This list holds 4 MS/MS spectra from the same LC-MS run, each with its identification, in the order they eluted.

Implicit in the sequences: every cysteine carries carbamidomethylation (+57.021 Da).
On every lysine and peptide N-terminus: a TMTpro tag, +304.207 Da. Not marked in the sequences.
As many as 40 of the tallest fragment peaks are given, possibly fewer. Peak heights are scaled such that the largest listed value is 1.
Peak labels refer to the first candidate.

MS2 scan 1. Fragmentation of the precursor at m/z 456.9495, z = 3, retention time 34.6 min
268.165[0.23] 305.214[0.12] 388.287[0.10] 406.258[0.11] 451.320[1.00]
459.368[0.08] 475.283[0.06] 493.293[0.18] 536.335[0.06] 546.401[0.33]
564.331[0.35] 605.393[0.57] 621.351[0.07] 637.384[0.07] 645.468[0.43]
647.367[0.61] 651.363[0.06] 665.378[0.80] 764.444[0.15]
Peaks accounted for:
y1	451.320
y3	605.393
b1	406.258
b2	493.293
b3	564.331
b4	665.378
b5	764.444
b2-H2O	475.283
b4-H2O	647.367
a3	536.335
a4	637.384
whole tag	305.214
Top hit: TSATVGPK (confident)
Formula: C48[13C]14H107N11[15N]4O18; Calculated monoisotopic mass: 1367.8270 Da; Intensity explained: 76%; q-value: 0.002; Observed mass: 1367.827 Da

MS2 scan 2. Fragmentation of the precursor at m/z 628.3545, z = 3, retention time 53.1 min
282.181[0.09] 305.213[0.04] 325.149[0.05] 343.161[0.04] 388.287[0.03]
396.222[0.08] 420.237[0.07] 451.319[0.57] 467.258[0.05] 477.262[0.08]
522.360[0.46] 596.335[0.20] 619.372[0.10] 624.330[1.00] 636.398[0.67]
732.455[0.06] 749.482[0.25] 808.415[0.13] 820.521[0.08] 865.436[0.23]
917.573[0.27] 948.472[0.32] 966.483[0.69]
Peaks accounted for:
y1	451.319
y2	522.360
y3	636.398
y4	749.482
y5	820.521
y6	917.573
b1	420.237
b2	477.262
b3	624.330
b5	808.415
b6	865.436
b7	966.483
y3-NH3	619.372
y4-NH3	732.455
b7-H2O	948.472
a3	596.335
internal PAL	282.181
internal PSGT	343.161
internal PALN	396.222
internal PALNA	467.258
whole tag	305.213
Top hit: DGFPSGTPALNAK (confident)
Formula: C72[13C]14H137N17[15N]4O25; Calculated monoisotopic mass: 1882.0446 Da; Intensity explained: 99%; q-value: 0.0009; Observed mass: 1882.042 Da

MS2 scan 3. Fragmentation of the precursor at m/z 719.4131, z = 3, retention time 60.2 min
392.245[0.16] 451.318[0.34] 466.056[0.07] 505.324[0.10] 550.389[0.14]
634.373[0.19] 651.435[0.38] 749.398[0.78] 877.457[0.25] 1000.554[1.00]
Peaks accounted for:
y1	451.318
y2	550.389
y3	651.435
b1	392.245
b2	505.324
b3	634.373
b4	749.398
b5	877.457
Top hit: SLEDQVEMLRTVK (confident)
Formula: C81[13C]14H164N20[15N]4O29S; Calculated monoisotopic mass: 2155.2168 Da; Intensity explained: 69%; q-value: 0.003; Observed mass: 2155.217 Da

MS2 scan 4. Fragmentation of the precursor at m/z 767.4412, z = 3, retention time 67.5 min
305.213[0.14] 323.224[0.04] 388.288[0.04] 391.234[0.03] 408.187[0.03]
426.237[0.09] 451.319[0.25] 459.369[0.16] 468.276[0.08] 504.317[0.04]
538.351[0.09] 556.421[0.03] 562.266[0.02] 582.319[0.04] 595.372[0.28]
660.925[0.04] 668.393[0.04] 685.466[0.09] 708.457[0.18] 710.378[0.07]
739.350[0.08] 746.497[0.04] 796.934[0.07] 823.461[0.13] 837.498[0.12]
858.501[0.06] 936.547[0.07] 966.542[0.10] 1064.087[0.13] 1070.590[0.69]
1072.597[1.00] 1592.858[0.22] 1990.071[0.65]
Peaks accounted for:
y1	451.319
y2	538.351
y3	595.372
y4	708.457
y5	837.498
y6	966.542
b1	468.276
b2	582.319
b3	710.378
b4	823.461
b5	936.547
b10	1592.858
b10++	796.934
whole tag	305.213
Top hit: YNQLLRIEEELGSK (confident)
Formula: C90[13C]14H172N22[15N]4O31; Calculated monoisotopic mass: 2299.3033 Da; Intensity explained: 36%; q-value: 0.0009; Observed mass: 2299.302 Da

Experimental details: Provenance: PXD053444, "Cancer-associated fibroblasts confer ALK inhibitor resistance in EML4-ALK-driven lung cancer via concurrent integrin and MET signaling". Sample species: Homo sapiens. Experimental condition: run type: fraction series; extract: whole proteome (no phospho-enrichment); tmt channels: vehicle (DMSO) or ALK inhibitor (AL1), monoculture or coculture with fibroblasts, 4 replicates each; fraction: 16. The digesting enzyme was trypsin. MS instrument: Q Exactive.